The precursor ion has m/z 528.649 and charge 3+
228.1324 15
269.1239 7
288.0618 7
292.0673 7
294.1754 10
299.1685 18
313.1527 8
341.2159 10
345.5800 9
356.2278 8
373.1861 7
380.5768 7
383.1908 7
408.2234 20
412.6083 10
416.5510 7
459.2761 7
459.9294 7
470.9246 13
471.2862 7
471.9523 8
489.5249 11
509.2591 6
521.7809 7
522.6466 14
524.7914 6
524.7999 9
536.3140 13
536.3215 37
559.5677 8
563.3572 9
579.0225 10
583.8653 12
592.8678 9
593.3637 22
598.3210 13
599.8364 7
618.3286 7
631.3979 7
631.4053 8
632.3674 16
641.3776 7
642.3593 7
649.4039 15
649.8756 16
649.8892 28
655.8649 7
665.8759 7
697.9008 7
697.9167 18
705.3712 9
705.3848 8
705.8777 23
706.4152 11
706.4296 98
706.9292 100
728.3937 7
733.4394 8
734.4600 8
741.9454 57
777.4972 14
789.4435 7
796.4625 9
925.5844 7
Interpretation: TALNLFFKLKNFK
Reliability: 99%
Other candidates: nothing close
Modifications: none
Share of listed intensity explained: 56%
Backbone bonds with an ion: 9 of 12
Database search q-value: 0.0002
Species: Mus musculus
Neutral mass: 1582.925 Da
Order not fixed by the main ion series: L5-F7, F12-K13
Annotated peaks: 228.1324 LN internal; 294.1754 y2; 341.2159 LNL internal; 356.2278 LKN internal; 383.1908 b4-NH3; 408.2234 y3; 471.2862 y11+++; 522.6466 precursor-H2O+++; 536.3215 y4; 592.8678 y9++; 632.3674 y5-NH3; 641.3776 y10-NH3++; 642.3593 b6-H2O; 649.4039 y5; 649.8892 y10++; 697.9167 y11-NH3++; 706.4296 y11++; 706.9292 y11++ isotope; 733.4394 y12-NH3++; 741.9454 y12++; 777.4972 y6; 789.4435 b7-H2O

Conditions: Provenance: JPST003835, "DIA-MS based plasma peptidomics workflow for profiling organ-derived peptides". The sample comes from Mus musculus. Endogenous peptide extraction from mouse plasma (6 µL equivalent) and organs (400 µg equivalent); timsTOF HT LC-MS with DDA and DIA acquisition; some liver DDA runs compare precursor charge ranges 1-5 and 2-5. The sample: material: kidney; extract: endogenous peptide extract. The experiment did not involve protease digestion of the sample. Data acquired on timsTOF HT.